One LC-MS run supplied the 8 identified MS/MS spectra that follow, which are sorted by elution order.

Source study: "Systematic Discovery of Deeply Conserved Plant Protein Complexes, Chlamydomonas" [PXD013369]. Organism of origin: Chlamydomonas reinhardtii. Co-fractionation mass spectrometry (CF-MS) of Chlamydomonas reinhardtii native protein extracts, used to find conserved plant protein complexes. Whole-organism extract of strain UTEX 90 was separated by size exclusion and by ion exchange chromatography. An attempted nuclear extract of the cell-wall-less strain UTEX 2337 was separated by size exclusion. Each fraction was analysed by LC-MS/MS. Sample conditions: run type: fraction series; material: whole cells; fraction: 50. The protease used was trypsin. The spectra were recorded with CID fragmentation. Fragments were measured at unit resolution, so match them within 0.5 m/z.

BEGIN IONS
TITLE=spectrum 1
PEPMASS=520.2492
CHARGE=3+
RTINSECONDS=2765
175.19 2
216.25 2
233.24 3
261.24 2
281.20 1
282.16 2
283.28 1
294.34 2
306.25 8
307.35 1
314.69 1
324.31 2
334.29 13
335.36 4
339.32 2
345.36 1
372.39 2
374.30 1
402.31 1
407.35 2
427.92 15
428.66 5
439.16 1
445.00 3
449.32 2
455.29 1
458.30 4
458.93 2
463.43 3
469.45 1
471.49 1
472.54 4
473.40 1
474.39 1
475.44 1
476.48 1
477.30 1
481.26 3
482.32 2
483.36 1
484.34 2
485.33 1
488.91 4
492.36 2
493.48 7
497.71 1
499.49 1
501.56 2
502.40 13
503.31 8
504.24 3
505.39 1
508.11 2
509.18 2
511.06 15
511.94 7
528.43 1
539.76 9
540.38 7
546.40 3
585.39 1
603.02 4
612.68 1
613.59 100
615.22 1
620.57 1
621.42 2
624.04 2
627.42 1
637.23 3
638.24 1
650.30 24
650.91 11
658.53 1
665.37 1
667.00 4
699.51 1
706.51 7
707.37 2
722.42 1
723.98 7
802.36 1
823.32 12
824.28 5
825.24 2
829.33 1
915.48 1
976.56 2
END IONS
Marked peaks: y8^2 458.30, y9^2 539.76, y10^2 613.59, y11^2 706.51, b2 334.29, b3 481.26, a2 or y8^3 306.25
Leading candidate: FWFYGDDEPVKR
Match probability: 99%
Other contenders: nothing close
Calculated monoisotopic mass: 1557.7252 Da
Explained intensity: 36%
Observed mass: 1557.726 Da
Residues the ladder does not order: G5-R12

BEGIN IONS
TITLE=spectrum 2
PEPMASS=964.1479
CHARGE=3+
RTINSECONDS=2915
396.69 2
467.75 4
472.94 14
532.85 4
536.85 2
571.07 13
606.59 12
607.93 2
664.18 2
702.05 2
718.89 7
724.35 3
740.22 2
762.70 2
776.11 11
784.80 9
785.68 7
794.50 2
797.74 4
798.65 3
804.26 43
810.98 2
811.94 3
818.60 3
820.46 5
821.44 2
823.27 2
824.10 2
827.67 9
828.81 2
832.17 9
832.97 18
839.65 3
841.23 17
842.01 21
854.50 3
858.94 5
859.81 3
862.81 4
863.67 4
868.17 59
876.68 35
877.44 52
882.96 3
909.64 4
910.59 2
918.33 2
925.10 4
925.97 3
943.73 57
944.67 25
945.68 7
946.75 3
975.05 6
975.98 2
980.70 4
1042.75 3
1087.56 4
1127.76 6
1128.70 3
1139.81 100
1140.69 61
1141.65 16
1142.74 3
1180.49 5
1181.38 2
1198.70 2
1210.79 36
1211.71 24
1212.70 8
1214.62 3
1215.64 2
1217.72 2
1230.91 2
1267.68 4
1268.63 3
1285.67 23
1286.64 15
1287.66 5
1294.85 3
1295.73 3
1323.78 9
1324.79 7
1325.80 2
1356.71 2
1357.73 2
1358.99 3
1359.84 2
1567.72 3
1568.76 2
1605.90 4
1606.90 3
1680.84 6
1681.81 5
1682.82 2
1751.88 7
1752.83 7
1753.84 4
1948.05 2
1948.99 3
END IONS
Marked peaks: y7 943.73, y8 1042.75, y9 1139.81, y10 1210.79, y11 1323.78, y15 1605.90, b10 909.64, b11 980.70, b12 1127.76, b13 1214.62, b13^2 607.93, b14 1285.67, b18 1567.72, b18^2 784.80, b19 1680.84, b19^2 841.23, b20 1751.88, b20^2 876.68, b21^2 925.10, b22 1948.05, b26^2 1230.91, b27^2 1294.85, b28^2 1358.99, b14-H2O 1267.68, b19-H2O^2 832.17, b10 isotope 910.59, y7 isotope 944.67, b12 isotope 1128.70, y9 isotope 1140.69, y10 isotope 1211.71, b13 isotope 1215.64, b14-H2O isotope 1268.63, b14 isotope 1286.64, y11 isotope 1324.79, b18 isotope 1568.76, y15 isotope 1606.90, b19 isotope 1681.81, b20 isotope 1752.83, b22 isotope 1948.99
Leading candidate: GPTSDGHTGVAFSAPGGAIAPVPQWTQQR
Match probability: 99%
Other contenders: nothing close
Calculated monoisotopic mass: 2889.4158 Da
Explained intensity: 54%
Observed mass: 2889.422 Da
Residues the ladder does not order: G1-V10, P15-A18, P23-T26

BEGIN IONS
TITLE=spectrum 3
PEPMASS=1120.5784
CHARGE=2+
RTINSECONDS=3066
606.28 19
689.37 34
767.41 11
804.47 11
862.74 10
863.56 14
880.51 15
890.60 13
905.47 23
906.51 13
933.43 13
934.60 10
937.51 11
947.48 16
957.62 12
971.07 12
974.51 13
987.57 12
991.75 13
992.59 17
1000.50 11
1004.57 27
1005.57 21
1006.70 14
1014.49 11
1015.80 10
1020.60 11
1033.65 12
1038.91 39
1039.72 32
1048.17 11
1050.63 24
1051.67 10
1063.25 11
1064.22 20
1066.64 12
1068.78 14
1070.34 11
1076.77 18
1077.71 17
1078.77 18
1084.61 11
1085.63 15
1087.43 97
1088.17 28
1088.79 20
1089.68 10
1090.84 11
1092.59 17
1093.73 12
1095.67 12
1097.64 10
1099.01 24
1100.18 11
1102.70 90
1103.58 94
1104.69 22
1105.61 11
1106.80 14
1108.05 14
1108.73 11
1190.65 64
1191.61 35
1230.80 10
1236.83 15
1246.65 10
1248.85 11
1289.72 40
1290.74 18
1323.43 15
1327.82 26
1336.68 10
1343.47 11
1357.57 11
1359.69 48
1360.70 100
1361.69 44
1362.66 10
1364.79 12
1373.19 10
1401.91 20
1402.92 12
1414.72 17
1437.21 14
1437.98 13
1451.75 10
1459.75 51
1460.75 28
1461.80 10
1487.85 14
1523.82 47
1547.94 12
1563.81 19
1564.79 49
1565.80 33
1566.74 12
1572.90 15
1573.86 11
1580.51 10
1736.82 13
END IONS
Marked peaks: y6 689.37, y7 804.47, y8 905.47, y9 1004.57, y11 1190.65, y12 1289.72, y13 1360.70, y14 1459.75, y15 1572.90, y22^2 1064.22, b10 880.51, b12 1050.63, b10-NH3 863.56, b13-H2O 1103.58, y8 isotope 906.51, y9 isotope 1005.57, b12 isotope 1051.67, b13-H2O isotope 1104.69, y11 isotope 1191.61, y12 isotope 1290.74, y13 isotope 1361.69, y14 isotope 1460.75, y15 isotope 1573.86
Leading candidate: LPGGGANTLVAVADVTDSAQVER
Match probability: 99%
Other contenders: nothing close
Calculated monoisotopic mass: 2239.1444 Da
Explained intensity: 35%
Observed mass: 2239.142 Da
Residues the ladder does not order: P2-T8, A13-D14, S18-R23

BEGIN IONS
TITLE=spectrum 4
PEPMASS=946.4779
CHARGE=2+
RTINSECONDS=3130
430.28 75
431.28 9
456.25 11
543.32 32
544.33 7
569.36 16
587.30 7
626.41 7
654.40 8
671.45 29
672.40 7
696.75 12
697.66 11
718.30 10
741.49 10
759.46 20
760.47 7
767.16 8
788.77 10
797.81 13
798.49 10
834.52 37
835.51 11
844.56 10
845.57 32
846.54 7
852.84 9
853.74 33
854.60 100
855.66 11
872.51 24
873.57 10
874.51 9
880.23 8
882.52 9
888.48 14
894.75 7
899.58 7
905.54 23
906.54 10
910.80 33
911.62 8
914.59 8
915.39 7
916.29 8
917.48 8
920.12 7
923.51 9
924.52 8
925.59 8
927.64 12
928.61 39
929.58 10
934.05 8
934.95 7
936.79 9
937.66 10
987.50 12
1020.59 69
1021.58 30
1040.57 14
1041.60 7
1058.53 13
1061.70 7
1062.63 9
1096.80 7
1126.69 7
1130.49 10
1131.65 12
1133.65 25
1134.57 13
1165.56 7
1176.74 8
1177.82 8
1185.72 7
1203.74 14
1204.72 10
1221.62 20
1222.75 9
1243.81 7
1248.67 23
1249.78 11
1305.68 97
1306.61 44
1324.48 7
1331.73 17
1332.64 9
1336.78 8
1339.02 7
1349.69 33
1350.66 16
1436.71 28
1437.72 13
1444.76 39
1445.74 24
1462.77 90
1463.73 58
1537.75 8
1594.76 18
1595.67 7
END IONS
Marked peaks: y4 430.28, y5 543.32, y6 671.45, y7 834.52, y8 905.54, y9 1020.59, y10 1133.65, y11 1248.67, y12 1305.68, y13 1436.71, y14 1537.75, y15 1594.76, y16^2 854.60, b5 456.25, b6 587.30, b8 759.46, b9 872.51, b10 987.50, b11 1058.53, b12 1221.62, b13 1349.69, b14 1462.77, y6-NH3 654.40, y8-NH3 888.48, b6-H2O 569.36, b7-H2O 626.41, b8-H2O 741.49, b11-H2O 1040.57, b13-H2O 1331.73, b14-H2O 1444.76, a9 844.56, precursor-H2O^2 937.66, y4 isotope 431.28, y5 isotope 544.33, y6 isotope 672.40, b8 isotope 760.47, y7 isotope 835.51, b9 isotope 873.57, y8 isotope 906.54, y9 isotope 1021.58, b11-H2O isotope 1041.60, y10 isotope 1134.57, b12 isotope 1222.75, y11 isotope 1249.78, y12 isotope 1306.61, b13 isotope 1350.66, y13 isotope 1437.72, b14 isotope 1463.73, y15 isotope 1595.67
Leading candidate: AIIGTMGDIDAYQLPDAK
Match probability: 99%
Other contenders: nothing close
Calculated monoisotopic mass: 1890.9397 Da
Explained intensity: 68%
Observed mass: 1890.941 Da
Residues the ladder does not order: A1-I2, P15-K18

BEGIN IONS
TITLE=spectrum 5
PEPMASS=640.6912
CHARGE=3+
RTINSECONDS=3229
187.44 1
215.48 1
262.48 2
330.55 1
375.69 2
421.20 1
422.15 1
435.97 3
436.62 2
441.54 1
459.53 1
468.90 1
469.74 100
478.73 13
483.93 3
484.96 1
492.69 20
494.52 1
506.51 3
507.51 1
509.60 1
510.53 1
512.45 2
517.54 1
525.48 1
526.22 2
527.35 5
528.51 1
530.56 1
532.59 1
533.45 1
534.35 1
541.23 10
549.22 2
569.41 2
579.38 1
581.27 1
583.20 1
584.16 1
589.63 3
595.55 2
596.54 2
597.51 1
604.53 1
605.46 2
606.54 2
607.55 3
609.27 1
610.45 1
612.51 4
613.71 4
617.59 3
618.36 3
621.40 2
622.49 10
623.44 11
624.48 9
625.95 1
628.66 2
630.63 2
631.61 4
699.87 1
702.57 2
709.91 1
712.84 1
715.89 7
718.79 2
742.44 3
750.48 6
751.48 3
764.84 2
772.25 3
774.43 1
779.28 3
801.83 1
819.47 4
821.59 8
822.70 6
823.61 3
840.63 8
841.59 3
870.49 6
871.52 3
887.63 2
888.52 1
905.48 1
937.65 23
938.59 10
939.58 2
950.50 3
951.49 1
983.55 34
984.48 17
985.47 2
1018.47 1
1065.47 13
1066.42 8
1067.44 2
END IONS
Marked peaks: y7 840.63, y8 937.65, y8^2 469.74, y9^2 526.22, y14^2 772.25, y15^2 821.59, b8 870.49, b8^2 435.97, b9 983.55, b9^2 492.69, b10^2 541.23, b11^2 589.63, y5-H2O 612.51, y7 isotope 841.59, b8 isotope 871.52, y8 isotope 938.59, b9 isotope 984.48
Leading candidate: DYVLGHNALPPLLEQLK
Match probability: 99%
Other contenders: nothing close
Calculated monoisotopic mass: 1919.0516 Da
Explained intensity: 55%
Observed mass: 1919.052 Da
Residues the ladder does not order: D1-Y2, L4-A8, L12-K17

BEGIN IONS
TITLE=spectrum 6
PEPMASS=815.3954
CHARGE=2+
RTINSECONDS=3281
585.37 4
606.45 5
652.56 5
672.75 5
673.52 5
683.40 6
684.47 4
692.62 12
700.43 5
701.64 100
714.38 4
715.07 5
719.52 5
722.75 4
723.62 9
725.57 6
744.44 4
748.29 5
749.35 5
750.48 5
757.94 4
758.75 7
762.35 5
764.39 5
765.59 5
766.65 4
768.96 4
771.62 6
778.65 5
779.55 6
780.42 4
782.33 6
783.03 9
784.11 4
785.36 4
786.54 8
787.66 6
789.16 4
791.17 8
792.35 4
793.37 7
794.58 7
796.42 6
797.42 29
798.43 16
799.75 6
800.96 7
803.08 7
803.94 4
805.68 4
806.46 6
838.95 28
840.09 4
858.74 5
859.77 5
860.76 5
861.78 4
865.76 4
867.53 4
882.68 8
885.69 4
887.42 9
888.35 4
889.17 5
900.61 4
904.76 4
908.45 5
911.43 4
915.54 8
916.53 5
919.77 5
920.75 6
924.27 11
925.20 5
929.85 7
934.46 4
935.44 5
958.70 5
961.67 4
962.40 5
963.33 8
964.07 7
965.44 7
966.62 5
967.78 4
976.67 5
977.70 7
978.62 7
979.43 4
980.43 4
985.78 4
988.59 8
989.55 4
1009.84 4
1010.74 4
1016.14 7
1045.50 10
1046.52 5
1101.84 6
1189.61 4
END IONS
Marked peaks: y7 719.52, y11 1045.50, y13 1189.61, y15^2 701.64, b9 796.42, b10 911.43, y15-H2O^2 692.62, y11 isotope 1046.52
Leading candidate: DLPDGSGPGDLGGLFGR
Match probability: 95%
Other contenders: nothing close
Calculated monoisotopic mass: 1628.7794 Da
Explained intensity: 21%
Observed mass: 1628.776 Da
Residues the ladder does not order: D1-L2, P3-D4, G5-S6, G7-G9, L11-R17

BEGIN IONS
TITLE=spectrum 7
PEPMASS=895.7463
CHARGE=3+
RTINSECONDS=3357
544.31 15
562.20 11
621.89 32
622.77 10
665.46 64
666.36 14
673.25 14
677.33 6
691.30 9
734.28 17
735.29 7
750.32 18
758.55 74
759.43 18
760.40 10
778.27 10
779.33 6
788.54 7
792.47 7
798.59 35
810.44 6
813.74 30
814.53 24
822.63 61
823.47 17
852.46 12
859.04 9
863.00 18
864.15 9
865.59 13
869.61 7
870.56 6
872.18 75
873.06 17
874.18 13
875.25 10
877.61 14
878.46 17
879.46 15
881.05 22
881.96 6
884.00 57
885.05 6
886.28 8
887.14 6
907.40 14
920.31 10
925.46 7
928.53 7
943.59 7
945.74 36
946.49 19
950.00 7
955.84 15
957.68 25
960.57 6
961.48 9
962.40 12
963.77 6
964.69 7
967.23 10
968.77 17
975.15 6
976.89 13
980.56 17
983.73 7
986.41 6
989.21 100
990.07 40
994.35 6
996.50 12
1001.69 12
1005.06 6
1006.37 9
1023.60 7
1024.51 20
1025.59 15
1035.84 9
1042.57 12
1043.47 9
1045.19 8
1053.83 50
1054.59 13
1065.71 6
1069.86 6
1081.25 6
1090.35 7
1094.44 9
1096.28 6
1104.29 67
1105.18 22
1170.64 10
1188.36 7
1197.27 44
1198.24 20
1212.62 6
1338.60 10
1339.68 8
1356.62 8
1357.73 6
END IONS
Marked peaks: y4 544.31, y8 960.57, y11^2 621.89, y12^2 665.46, y13^2 758.55, y14^2 822.63, y15^2 872.18, y16^2 945.74, y17^2 989.21, y18^2 1053.83, y19^2 1104.29, y20^2 1197.27, y20^3 798.59, b8 1042.57, b9 1170.64, b10 1356.62, b4-H2O 562.20, b5-H2O 691.30, b6-H2O 778.27, b7-H2O 925.46, b8-H2O 1024.51, b10-H2O 1338.60, b6-H2O isotope 779.33, b8-H2O isotope 1025.59, b8 isotope 1043.47, b10-H2O isotope 1339.68, b10 isotope 1357.73
Leading candidate: EYWTESFVQWSPQGTMLATMHR
Match probability: 99%
Other contenders: nothing close
Calculated monoisotopic mass: 2684.2152 Da
Explained intensity: 47%
Observed mass: 2684.217 Da
Residues the ladder does not order: E1-Y2, P12-G14, T15-A18, T19-R22

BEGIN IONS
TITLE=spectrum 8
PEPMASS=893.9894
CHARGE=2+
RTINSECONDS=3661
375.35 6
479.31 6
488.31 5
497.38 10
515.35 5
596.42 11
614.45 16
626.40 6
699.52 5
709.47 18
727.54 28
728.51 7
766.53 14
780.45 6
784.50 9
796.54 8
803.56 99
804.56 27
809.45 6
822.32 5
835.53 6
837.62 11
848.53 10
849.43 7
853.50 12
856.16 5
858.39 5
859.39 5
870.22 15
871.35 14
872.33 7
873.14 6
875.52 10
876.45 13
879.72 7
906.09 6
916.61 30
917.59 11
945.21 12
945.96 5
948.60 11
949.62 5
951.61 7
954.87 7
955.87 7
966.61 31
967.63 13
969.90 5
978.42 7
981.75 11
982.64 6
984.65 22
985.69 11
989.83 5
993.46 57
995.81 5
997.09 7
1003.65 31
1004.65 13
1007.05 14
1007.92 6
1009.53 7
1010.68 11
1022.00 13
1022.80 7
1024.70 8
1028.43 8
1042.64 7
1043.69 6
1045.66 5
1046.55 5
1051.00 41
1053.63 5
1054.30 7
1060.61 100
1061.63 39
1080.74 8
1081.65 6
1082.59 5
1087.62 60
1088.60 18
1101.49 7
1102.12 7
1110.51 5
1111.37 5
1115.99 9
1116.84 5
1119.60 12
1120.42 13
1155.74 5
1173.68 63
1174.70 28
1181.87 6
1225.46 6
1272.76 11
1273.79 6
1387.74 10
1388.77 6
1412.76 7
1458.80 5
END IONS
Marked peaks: y3 375.35, y4 488.31, y7 803.56, y8 916.61, y9 1003.65, y10 1060.61, y11 1173.68, y12 1272.76, y13 1387.74, y14 1458.80, b6 515.35, b7 614.45, b8 727.54, b9 784.50, b11 984.65, b12 1081.65, y10-H2O 1042.64, y11-H2O 1155.74, b6-H2O 497.38, b7-H2O 596.42, b8-H2O 709.47, b9-H2O 766.53, b10-H2O 853.50, b11-H2O 966.61, a8 699.52, b8 isotope 728.51, y7 isotope 804.56, y8 isotope 917.59, b11-H2O isotope 967.63, b11 isotope 985.69, y9 isotope 1004.65, y10 isotope 1061.63, y11 isotope 1174.70, y12 isotope 1273.79, y13 isotope 1388.77
Leading candidate: TGGLADVLGSLPFALAER
Match probability: 99%
Other contenders: nothing close
Calculated monoisotopic mass: 1785.9625 Da
Explained intensity: 53%
Observed mass: 1785.964 Da
Residues the ladder does not order: T1-L4, F13-A14, A16-R18